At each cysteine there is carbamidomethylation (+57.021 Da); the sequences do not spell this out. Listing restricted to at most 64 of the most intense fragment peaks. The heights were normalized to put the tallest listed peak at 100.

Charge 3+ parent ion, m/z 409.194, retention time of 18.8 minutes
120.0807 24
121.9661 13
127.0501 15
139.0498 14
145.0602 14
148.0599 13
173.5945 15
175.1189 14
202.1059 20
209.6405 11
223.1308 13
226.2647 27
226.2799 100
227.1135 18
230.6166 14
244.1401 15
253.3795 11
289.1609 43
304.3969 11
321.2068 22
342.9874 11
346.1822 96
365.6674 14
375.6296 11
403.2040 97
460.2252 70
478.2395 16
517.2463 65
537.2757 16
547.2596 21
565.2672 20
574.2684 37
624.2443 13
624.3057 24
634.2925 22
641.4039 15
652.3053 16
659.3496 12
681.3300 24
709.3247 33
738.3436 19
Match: SRFSSSGGGGGGGR
Reliability: very high, 99%
Modifications: none
Theoretical neutral mass: 1224.5596 Da
Explained intensity: 71%
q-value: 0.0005
Source protein: Keratin, type I cytoskeletal 9 (KRT9, P35527)
Taxon: Homo sapiens
Termini: one end was not made by the enzyme
Assigned peaks: 403.2040 is y5, 346.1822 is y4, 460.2252 is y6, 517.2463 is y7, 289.1609 is y3, 574.2684 is y8, 709.3247 is b7, 681.3300 is a7, 624.3057 is a6, 120.0807 is Imm-F, 634.2925 is b6-H2O, 547.2596 is b5-H2O, 202.1059 is y5^2+, 565.2672 is b5, 227.1135 is b2-NH3, 537.2757 is a5, 652.3053 is b6, 478.2395 is b4, 127.0501 is int. SG-H2O, 244.1401 is b2, 173.5945 is y4^2+, 365.6674 is y10-H2O^2+, 230.6166 is y6^2+, 175.1189 is y1, 145.0602 is int. SG

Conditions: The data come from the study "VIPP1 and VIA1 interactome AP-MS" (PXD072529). The study covers Synechocystis sp. PCC 6803 and Chlamydomonas reinhardtii. Sample conditions: extract: co-immunoprecipitation eluate, in-gel trypsin digest. The protein sample was treated with trypsin for digestion. Acquired with HCD fragmentation.